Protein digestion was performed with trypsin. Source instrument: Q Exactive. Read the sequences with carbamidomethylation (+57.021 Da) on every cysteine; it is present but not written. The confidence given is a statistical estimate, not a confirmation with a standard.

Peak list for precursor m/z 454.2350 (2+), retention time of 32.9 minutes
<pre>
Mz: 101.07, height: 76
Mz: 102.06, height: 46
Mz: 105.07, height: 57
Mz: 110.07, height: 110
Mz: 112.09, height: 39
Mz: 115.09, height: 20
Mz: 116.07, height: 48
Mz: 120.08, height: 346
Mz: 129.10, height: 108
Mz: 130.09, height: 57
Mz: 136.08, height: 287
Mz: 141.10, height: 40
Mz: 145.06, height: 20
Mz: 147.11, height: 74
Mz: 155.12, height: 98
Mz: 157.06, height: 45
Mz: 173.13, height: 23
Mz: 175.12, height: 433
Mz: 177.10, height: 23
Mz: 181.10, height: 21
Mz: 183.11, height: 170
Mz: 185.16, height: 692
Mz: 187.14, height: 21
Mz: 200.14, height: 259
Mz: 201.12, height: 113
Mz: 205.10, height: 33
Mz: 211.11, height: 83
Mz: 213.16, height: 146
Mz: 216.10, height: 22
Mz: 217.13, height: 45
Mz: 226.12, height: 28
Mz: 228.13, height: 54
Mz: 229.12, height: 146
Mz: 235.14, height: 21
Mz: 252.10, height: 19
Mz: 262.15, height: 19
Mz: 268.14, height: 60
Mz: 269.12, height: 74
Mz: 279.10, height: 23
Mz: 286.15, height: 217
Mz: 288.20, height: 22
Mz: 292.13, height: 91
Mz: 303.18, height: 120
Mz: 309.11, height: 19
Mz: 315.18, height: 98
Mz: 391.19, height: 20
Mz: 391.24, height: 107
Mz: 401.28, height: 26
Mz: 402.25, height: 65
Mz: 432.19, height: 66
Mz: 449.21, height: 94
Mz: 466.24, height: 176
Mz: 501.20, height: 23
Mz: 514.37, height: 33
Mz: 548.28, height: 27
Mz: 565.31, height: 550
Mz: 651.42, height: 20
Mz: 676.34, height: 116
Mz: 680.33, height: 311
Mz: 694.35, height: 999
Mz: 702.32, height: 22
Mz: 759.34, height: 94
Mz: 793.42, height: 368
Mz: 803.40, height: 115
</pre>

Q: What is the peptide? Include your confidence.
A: NLDYVQR
P(correct): 99%
Also possible: none

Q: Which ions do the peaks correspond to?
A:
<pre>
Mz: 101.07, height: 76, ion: immonium Q
Mz: 102.06, height: 46, ion: unknown
Mz: 105.07, height: 57, ion: unknown
Mz: 110.07, height: 110, ion: unknown
Mz: 112.09, height: 39, ion: immonium R-NH3
Mz: 115.09, height: 20, ion: unknown
Mz: 116.07, height: 48, ion: unknown
Mz: 120.08, height: 346, ion: unknown
Mz: 129.10, height: 108, ion: unknown
Mz: 130.09, height: 57, ion: unknown
Mz: 136.08, height: 287, ion: immonium Y
Mz: 141.10, height: 40, ion: unknown
Mz: 145.06, height: 20, ion: unknown
Mz: 147.11, height: 74, ion: unknown
Mz: 155.12, height: 98, ion: unknown
Mz: 157.06, height: 45, ion: unknown
Mz: 173.13, height: 23, ion: unknown
Mz: 175.12, height: 433, ion: y1
Mz: 177.10, height: 23, ion: unknown
Mz: 181.10, height: 21, ion: unknown
Mz: 183.11, height: 170, ion: unknown
Mz: 185.16, height: 692, ion: unknown
Mz: 187.14, height: 21, ion: unknown
Mz: 200.14, height: 259, ion: a2
Mz: 201.12, height: 113, ion: unknown
Mz: 205.10, height: 33, ion: unknown
Mz: 211.11, height: 83, ion: b2-NH3
Mz: 213.16, height: 146, ion: unknown
Mz: 216.10, height: 22, ion: unknown
Mz: 217.13, height: 45, ion: unknown
Mz: 226.12, height: 28, ion: unknown
Mz: 228.13, height: 54, ion: b2
Mz: 229.12, height: 146, ion: unknown
Mz: 235.14, height: 21, ion: unknown
Mz: 252.10, height: 19, ion: unknown
Mz: 262.15, height: 19, ion: unknown
Mz: 268.14, height: 60, ion: unknown
Mz: 269.12, height: 74, ion: unknown
Mz: 279.10, height: 23, ion: unknown
Mz: 286.15, height: 217, ion: y2-NH3
Mz: 288.20, height: 22, ion: unknown
Mz: 292.13, height: 91, ion: unknown
Mz: 303.18, height: 120, ion: y2
Mz: 309.11, height: 19, ion: unknown
Mz: 315.18, height: 98, ion: unknown
Mz: 391.19, height: 20, ion: YVQ internal
Mz: 391.24, height: 107, ion: unknown
Mz: 401.28, height: 26, ion: unknown
Mz: 402.25, height: 65, ion: y3
Mz: 432.19, height: 66, ion: unknown
Mz: 449.21, height: 94, ion: unknown
Mz: 466.24, height: 176, ion: unknown
Mz: 501.20, height: 23, ion: unknown
Mz: 514.37, height: 33, ion: unknown
Mz: 548.28, height: 27, ion: y4-NH3
Mz: 565.31, height: 550, ion: y4
Mz: 651.42, height: 20, ion: unknown
Mz: 676.34, height: 116, ion: unknown
Mz: 680.33, height: 311, ion: y5
Mz: 694.35, height: 999, ion: unknown
Mz: 702.32, height: 22, ion: unknown
Mz: 759.34, height: 94, ion: unknown
Mz: 793.42, height: 368, ion: y6
Mz: 803.40, height: 115, ion: unknown
</pre>